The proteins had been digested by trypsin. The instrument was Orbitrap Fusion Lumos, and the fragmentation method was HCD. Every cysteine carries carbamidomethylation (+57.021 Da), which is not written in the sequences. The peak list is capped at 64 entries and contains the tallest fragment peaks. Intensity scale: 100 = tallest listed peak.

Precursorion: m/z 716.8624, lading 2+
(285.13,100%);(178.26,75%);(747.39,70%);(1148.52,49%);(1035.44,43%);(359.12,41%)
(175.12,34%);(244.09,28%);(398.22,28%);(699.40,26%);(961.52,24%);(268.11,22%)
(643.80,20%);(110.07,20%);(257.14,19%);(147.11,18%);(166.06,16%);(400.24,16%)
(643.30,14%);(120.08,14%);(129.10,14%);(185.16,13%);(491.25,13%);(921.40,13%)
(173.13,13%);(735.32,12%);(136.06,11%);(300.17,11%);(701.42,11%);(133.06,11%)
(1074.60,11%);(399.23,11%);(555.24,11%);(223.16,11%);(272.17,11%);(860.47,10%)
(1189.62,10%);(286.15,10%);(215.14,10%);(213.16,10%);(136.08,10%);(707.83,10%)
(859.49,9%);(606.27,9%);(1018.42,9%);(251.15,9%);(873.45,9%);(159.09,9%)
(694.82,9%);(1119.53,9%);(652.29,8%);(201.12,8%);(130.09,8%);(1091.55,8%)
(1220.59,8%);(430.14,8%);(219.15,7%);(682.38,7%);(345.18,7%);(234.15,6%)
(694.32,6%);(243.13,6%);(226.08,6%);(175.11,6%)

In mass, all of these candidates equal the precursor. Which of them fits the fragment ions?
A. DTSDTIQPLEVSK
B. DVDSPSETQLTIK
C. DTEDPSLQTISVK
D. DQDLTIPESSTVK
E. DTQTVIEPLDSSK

Option D.

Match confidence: high
Explained peaks:
| m/z | ion |
|---|---|
| 747.39 | y7 |
| 359.12 | b3 |
| 244.09 | b2 |
| 961.52 | y9 |
| 147.11 | y1 |
| 129.10 | y1-H2O |
| 1074.60 | y10 |
| 555.24 | b5-H2O |
| 860.47 | y8 |
| 1189.62 | y11 |
| 130.09 | y1-NH3 |
| 226.08 | b2-H2O |